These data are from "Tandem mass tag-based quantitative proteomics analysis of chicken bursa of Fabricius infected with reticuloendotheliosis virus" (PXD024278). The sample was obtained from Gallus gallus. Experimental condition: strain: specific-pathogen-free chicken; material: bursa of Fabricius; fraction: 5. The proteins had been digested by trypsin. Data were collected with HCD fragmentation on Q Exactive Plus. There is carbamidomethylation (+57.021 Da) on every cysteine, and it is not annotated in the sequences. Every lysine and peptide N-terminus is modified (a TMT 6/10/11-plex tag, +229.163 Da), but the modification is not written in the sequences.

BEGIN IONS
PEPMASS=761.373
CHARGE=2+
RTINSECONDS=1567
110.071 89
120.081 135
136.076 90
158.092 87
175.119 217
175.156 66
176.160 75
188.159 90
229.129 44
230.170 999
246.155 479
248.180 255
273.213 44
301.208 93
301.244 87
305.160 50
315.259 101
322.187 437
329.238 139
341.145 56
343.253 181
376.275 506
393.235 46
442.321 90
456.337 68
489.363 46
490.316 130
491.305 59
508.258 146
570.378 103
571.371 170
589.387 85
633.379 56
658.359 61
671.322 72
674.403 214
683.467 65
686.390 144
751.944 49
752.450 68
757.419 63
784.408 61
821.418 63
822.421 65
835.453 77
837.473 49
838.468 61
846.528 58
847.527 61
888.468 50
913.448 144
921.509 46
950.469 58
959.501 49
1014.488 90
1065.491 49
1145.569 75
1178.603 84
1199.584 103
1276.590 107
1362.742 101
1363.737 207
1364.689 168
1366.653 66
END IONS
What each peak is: 175.119 [y1], 246.155 [y2], 1014.488 [y8], 393.235 [b1], 508.258 [b2], 671.322 [b3], 784.408 [b4], 913.448 [b5], 1276.590 [b8], 158.092 [y1-NH3], 229.129 [y2-NH3], 120.081 [imm F], 136.076 [imm Y], 230.170 [tag ion]
Likeliest peptide: YDYLEFTDAR - 99%
Modified residues: only the fixed ones
Calculated monoisotopic mass: 1520.7350 Da
Share of listed intensity explained: 34%
From protein: Zinc finger ZZ-type and EF-hand domain containing 1 (ZZEF1, A0A8V1AB20)
Likely interfering peptide: LLDDAMAADK, charge 2, m/z 760.92; its peaks: 376.275 [y1], 456.337 [b2], 491.305 [y2], 633.379 [y4], 686.390 [b4], 835.453 [y6], 888.468 [b6], 959.501 [b7], 1145.569 [b9]